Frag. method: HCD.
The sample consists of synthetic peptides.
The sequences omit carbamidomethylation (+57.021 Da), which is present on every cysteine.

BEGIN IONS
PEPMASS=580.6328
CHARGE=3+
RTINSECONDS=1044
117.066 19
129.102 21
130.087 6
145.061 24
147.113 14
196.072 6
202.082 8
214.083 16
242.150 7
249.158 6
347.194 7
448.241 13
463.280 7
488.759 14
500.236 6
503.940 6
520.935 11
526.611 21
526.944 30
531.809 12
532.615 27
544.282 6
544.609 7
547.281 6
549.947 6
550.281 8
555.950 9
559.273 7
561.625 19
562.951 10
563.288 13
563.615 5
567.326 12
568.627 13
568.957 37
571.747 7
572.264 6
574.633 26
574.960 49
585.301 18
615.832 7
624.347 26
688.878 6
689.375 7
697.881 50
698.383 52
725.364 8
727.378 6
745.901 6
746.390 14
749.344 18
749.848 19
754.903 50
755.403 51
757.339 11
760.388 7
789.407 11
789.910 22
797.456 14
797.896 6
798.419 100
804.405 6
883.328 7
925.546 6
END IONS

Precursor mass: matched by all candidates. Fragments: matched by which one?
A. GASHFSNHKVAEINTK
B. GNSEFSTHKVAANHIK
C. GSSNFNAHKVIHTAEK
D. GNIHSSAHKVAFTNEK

C
In terms of matched b and y ions, the counts are 1 for A, 1 for B, 15 for C and 1 for D.

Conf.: 99%
Interpreted peaks: 798.419 y(14)(2+) | 698.383 y(6) | 755.403 y(13)(2+)+i | 754.903 y(13)(2+) | 697.881 y(12)(2+) | 574.960 parent-NH3(3+) | 532.615 y(14)(3+) | 624.347 y(11)(2+) | 574.633 parent-H2O(3+) | 145.061 b(2) | 789.910 y(14)-NH3(2+) | 129.102 y(1)-H2O | 117.066 a(2) | 561.625 y(15)(3+) | 585.301 y(5) | 214.083 b(3)-H2O | 746.390 y(13)-NH3(2+) | 147.113 y(1) | 797.456 y(7) | 448.241 y(4) | 567.326 y(10)(2+) | 531.809 y(9)(2+) | 789.407 y(14)-H2O(2+) | 202.082 int. SN | 463.280 y(8)(2+) | 689.375 y(12)-H2O(2+)+i | 347.194 y(3) | 615.832 y(11)-NH3(2+) | 925.546 y(8) | 745.901 y(13)-H2O(2+) | 688.878 y(12)-H2O(2+) | 130.087 y(1)-NH3